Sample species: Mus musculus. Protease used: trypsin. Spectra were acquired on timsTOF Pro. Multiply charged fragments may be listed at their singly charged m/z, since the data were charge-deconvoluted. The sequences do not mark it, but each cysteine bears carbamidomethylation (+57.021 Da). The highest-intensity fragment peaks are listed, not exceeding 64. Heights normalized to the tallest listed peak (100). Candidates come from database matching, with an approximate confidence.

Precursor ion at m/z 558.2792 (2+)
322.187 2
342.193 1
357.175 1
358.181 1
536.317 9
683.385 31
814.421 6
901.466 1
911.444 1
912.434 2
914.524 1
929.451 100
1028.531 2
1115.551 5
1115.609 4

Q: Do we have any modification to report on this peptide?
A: Yes, the peptide bears hydroxyisobutyrylation on K6.

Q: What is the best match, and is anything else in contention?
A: SVDMFK[hydroxyisobutyryl]FR (prob. 90%)

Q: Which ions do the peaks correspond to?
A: y2 = 322.187, y4++ = 342.193, y3 = 536.317, y4 = 683.385, y5 = 814.421, y6-H2O = 911.444, y6-NH3 = 912.434, y6 = 929.451, y7 = 1028.531, prec = 1115.551